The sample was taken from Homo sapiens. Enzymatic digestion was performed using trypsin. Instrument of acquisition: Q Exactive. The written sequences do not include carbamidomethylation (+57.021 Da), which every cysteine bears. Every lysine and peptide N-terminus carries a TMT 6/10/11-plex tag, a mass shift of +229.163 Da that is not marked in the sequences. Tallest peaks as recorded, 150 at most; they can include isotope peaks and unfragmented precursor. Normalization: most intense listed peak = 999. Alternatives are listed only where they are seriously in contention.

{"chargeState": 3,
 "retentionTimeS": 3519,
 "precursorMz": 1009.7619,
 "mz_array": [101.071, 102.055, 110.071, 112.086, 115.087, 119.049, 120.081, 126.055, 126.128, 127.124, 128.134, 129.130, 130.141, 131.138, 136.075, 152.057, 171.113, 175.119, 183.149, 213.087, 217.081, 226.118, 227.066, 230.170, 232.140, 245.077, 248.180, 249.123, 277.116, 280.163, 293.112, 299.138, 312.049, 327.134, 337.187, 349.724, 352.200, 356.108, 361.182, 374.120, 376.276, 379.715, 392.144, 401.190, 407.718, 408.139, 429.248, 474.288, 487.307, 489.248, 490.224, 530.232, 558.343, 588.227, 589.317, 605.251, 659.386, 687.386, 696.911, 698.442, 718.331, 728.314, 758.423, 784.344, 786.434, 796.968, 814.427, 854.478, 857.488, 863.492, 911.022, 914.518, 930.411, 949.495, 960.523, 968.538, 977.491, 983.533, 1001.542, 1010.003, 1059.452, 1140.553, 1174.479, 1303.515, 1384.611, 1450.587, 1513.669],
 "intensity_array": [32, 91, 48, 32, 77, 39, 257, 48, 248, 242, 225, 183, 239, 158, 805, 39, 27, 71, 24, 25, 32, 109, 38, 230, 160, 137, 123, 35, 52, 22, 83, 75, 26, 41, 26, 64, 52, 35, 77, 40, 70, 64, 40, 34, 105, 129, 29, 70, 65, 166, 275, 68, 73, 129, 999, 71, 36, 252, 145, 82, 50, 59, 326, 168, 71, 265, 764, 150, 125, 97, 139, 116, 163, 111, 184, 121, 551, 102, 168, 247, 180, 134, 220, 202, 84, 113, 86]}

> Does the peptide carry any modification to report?
Yes, it bears oxidation on M16.

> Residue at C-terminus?
Arginine, R.

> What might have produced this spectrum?
1. PFDPQYYEDEFEDEEM[Oxidation]LDEEGR (99%)

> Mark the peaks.
101.071 (Q immonium) | 102.055 (E immonium) | 112.086 (R-NH3 immonium) | 120.081 (F immonium) | 126.128 (tag reporter) | 127.124 (tag reporter) | 128.134 (tag reporter) | 129.130 (tag reporter) | 130.141 (tag reporter) | 131.138 (tag reporter) | 136.075 (Y immonium) | 175.119 (y1) | 213.087 (int DP) | 217.081 (int ED-CO) | 226.118 (int PQ) | 227.066 (int ED-H2O) | 230.170 (whole tag) | 232.140 (y2) | 245.077 (int ED) | 249.123 (int EF-CO) | 277.116 (int EF) | 293.112 (int YE) | 299.138 (int YY-CO) | 327.134 (int YY) | 356.108 (int EDE-H2O) | 361.182 (y3) | 374.120 (int EDE) | 392.144 (int DEF) | 408.139 (int YED) | 474.288 (b2) | 490.224 (y4) | 588.227 (y5-NH3) | 589.317 (b3) | 605.251 (y5) | 718.331 (y6) | 786.434 (a5) | 814.427 (b5) | 930.411 (y8-CH4SO) | 949.495 (a6) | 977.491 (b6) | 1059.452 (y9-CH4SO) | 1140.553 (b7) | 1174.479 (y10-CH4SO) | 1384.611 (b9) | 1450.587 (y12-CH4SO) | 1513.669 (b10)

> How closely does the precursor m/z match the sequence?
The error is +4.9 ppm relative to the theoretical m/z of 1009.7570.

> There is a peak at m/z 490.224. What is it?
Peak m/z 490.224 -> y4: the last 4 residues (EEGR), charge 1+.

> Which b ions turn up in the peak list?
b2, b3, b5, b6, b7, b9 and b10.